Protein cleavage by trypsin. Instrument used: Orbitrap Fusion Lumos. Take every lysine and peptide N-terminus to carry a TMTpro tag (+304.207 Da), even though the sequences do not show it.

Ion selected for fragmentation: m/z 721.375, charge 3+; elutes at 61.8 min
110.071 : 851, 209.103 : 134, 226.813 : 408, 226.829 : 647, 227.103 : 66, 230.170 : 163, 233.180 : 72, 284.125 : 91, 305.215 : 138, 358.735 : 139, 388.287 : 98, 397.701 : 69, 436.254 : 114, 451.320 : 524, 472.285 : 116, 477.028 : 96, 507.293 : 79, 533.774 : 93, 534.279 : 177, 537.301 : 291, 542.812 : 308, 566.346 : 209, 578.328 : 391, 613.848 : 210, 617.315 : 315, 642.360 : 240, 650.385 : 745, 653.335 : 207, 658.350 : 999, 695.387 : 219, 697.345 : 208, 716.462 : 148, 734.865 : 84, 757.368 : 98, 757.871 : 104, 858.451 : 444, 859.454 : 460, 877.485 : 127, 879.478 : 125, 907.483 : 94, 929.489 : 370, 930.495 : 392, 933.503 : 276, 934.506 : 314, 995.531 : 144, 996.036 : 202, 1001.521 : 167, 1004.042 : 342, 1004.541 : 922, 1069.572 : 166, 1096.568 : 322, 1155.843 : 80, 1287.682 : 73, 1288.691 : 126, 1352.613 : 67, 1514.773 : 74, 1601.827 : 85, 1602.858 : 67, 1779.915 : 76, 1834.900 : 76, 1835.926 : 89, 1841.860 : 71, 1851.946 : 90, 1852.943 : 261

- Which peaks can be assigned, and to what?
  451.320 -> y1, 566.346 -> y2, 695.387 -> y3, 858.451 -> y4, 929.489 -> y5, 533.774 -> y6++, 436.254 -> b1, 537.301 -> b2, 650.385 -> b3, 933.503 -> b6, 1096.568 -> b7, 617.315 -> b8++, 284.125 -> PEG internal, 110.071 -> H immonium, 305.215 -> intact tag, 859.454 -> y4 M+1, 930.495 -> y5 M+1, 934.506 -> b6 M+1

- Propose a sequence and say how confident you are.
  MTLPEGYHAYEDK
ID confidence: confident
Not ruled out: none

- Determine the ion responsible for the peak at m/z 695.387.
  That peak, m/z 695.387, is y3: the last 3 residues (EDK), charge 1+.

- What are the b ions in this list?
  b1, b2, b3, b6, b7 and b8.

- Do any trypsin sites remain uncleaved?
  No.